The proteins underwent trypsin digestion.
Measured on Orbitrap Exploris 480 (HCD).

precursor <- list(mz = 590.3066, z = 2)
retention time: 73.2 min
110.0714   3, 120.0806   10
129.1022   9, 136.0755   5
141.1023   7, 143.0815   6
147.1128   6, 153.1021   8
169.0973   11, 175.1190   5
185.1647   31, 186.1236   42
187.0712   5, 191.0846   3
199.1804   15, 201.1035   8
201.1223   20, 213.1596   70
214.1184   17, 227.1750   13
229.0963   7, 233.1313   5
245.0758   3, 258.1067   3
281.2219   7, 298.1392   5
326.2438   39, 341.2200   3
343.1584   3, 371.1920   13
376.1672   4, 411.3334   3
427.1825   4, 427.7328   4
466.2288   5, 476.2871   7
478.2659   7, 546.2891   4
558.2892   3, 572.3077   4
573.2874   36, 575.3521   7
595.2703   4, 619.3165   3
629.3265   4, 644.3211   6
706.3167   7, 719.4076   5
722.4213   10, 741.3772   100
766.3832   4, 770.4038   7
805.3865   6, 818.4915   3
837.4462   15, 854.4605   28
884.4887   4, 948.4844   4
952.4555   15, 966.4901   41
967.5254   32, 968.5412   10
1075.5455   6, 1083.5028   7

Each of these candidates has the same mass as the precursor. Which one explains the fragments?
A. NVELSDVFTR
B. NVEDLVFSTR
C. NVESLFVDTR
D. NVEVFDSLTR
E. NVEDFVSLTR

(E)
The counts of b and y ions that match are 5 for A, 6 for B, 5 for C, 6 for D and 8 for E.

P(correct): 99%
Peak identities:
175.12: y1
476.29: y4
575.35: y5
722.42: y6
837.45: y7
966.49: y8
214.12: b2
343.16: b3
948.48: y8-H2O
186.12: a2
120.08: imm. F
Probable co-eluting peptide: VLILPAPAEEK/2 at m/z 590.35, with y1 147.11, b2 213.16, b3 326.24, y5 573.29, y6 644.32, y7 741.38, y8 854.46